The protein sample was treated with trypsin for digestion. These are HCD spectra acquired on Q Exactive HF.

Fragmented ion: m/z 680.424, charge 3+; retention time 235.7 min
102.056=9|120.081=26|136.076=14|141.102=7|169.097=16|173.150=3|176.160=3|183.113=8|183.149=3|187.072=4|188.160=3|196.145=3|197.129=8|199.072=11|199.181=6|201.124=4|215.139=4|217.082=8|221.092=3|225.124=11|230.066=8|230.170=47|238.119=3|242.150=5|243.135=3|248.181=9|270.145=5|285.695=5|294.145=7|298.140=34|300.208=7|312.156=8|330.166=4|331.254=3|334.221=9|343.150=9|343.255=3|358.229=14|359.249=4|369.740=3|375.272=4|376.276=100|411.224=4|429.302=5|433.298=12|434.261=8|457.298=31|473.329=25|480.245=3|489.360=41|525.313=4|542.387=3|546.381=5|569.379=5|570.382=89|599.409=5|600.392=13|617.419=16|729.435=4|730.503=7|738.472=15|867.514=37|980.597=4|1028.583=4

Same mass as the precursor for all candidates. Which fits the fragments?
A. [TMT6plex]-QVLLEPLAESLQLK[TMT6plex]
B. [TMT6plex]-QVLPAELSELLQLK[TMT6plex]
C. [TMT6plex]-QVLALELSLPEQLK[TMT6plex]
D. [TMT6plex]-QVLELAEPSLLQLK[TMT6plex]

[TMT6plex]-QVLPAELSELLQLK[TMT6plex], option B. Series b and y, matched ions: 7 for A, 10 for B, 6 for C and 7 for D.

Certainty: 99%
Matched peaks: {"y1 +K[TMT6plex]": 376.276, "y2 +L": 489.360, "y3 +Q": 617.419, "y4 +L": 730.503, "b1 +[TMT6plex]-Q": 358.229, "b2 +V": 457.298, "b3 +L": 570.382, "b5 +PA": 738.472, "b6 +E": 867.514, "b7 +L": 980.597, "y1-NH3": 359.249, "y3-H2O": 599.409, "y3-NH3": 600.392, "a2": 429.302, "a3": 542.387, "PA-CO internal": 141.102, "PA internal": 169.097, "LS-H2O internal": 183.113, "SE-H2O internal": 199.072, "LS internal": 201.124, "EL-CO internal": 215.139, "SE internal": 217.082, "EL-H2O internal": 225.124, "LQ internal": 242.150, "EL internal": 243.135, "PAE internal": 298.140, "ELS-H2O internal": 312.156, "ELS internal": 330.166, "LPAE internal": 411.224, "imm. E": 102.056, "cleaved tag": 230.170}